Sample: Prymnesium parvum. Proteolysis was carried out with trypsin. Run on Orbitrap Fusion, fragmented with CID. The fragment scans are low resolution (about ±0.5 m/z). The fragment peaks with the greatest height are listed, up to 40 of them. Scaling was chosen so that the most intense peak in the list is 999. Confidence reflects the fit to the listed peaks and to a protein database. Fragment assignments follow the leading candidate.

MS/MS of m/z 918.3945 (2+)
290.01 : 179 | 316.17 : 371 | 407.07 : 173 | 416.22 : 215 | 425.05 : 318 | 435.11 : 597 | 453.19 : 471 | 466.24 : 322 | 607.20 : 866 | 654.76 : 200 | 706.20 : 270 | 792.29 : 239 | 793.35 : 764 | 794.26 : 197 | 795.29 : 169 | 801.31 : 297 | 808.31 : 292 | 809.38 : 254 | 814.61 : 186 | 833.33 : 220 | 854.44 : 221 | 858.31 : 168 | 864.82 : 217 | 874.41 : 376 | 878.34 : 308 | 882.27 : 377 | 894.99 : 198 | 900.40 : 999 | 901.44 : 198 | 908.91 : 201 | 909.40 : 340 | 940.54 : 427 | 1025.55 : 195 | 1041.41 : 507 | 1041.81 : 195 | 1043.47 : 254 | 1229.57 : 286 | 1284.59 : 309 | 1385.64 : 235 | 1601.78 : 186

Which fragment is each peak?
y5 (607.20); y6 (706.20); y7 (793.35); y8 (940.54); y9 (1041.41); y11 (1284.59); y12 (1385.64); y14 (1601.78); y14(2+) (801.31); b9 (1043.47); b11 (1229.57); b8-H2O (878.34); b9-H2O (1025.55); precursor-H2O(2+) (909.40); y7 M+1 (794.26)

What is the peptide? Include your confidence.
#1 AYSETNETFSVTDSER, probability 0.99

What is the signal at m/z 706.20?
The m/z 706.20 peak is y6, meaning the last 6 residues (VTDSER), charge 1+.